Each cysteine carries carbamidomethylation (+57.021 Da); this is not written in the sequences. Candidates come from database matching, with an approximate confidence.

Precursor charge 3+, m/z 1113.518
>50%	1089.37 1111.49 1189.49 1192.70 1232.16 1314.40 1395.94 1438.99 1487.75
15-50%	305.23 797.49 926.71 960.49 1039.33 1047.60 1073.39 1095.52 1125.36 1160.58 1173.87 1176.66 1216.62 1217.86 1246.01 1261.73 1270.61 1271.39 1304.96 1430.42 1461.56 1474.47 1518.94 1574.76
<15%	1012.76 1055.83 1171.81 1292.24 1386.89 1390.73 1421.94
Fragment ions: {"305.23": "y3", "797.49": "y7", "960.49": "y8", "1047.60": "y9", "1160.58": "y10", "1261.73": "y11", "1390.73": "y12", "1487.75": "y13", "1574.76": "y14", "1089.37": "y20++", "1189.49": "y22++", "1270.61": "y23++", "1314.40": "y24++", "1395.94": "y25++", "1438.99": "y26++", "1474.47": "y27++", "1055.83": "y29+++", "926.71": "b18++", "1039.33": "b20++", "1461.56": "b27++", "1386.89": "y25-H2O++", "1430.42": "y26-H2O++", "1073.39": "b10-H2O"}
Best candidate: SSESASYSYEATGKTSKSPETISYSYEITGK
Estimated confidence: high, 99%
Molecular formula: C144H220N34O57; Matched intensity: 61%; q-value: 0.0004; From protein: Microtubule-associated protein 1B (MAP1B, A0A6J0TBL4); Protein's organism: Pogona vitticeps; Measured neutral mass: 3337.532 Da; Order taken from the database: E3-S4, E10-A11, T12-K17, S25-E27, T29-K31

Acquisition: Sample source (organism): Pogona vitticeps. The peptides result from digestion with trypsin. The mass spectrometer was Orbitrap Fusion Lumos. Fragment masses are of low resolution, good to about 0.5 m/z.